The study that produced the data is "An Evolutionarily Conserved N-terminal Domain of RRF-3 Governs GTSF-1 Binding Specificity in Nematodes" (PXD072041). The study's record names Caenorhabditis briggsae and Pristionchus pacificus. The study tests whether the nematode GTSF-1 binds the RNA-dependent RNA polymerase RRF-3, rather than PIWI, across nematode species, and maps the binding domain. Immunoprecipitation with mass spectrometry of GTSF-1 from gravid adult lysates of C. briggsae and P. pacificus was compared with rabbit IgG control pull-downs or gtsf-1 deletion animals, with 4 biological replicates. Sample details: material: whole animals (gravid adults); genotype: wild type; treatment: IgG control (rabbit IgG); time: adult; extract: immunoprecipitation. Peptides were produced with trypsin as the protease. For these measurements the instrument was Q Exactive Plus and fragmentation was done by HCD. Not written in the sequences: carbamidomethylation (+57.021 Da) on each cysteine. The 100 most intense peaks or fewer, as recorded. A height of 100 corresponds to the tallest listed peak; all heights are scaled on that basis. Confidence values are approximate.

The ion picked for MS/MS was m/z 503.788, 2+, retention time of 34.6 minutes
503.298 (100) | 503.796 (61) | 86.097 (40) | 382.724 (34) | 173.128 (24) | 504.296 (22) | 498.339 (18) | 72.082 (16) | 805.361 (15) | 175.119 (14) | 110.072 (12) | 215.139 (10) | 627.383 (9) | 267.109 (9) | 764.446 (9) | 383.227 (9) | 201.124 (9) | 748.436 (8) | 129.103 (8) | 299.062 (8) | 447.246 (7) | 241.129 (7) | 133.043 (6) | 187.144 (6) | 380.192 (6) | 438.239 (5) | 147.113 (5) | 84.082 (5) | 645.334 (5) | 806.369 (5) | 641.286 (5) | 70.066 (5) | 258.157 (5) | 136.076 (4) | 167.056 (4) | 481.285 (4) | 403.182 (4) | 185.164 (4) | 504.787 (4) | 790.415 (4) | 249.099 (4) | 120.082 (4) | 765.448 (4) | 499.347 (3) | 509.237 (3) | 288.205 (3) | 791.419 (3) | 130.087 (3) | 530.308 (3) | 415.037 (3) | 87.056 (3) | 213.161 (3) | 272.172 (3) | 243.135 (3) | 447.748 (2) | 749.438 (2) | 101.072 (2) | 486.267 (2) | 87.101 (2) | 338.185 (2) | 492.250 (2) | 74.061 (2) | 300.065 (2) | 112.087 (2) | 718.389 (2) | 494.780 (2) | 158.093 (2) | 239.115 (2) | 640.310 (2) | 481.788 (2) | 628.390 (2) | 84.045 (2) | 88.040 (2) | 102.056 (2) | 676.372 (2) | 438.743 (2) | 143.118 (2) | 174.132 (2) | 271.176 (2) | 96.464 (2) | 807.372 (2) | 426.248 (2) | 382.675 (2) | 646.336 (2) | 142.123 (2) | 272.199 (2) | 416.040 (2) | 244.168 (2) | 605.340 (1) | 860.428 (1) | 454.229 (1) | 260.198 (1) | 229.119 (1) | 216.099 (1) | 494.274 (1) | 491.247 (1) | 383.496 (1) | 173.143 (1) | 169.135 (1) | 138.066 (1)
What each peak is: imm. P 70.066; imm. E-H2O 84.045; imm. L/I 86.097; imm. L/I M+1 87.101; imm. E 102.056; imm. H 110.072; imm. R-NH3 112.087; y1-NH3 158.093; y1 175.119; a2 215.139; int EH-CO 239.115; b2 243.135; int EH-H2O 249.099; int EH 267.109; y2-NH3 271.176; y2 288.205; b3 380.192; y6^2 382.724; y6^2 M+1 383.227; y7-H2O^2 438.239; y7-H2O^2 M+1 438.743; y7^2 447.246; y7^2 M+1 447.748; precursor-H2O^2 494.780; y4 498.339; y4 M+1 499.347; b4 509.237; y5 627.383; y5 M+1 628.390; y6 764.446; y6 M+1 765.448
First choice: IEHEPIIR (99%)
Modified residues: none
Calculated mass: 1005.5607 Da
Matched intensity: 35%
Backbone bonds with an ion: 6 of 7
Neutral mass: 1005.561 Da
Order not shown by the fragments: P5-I6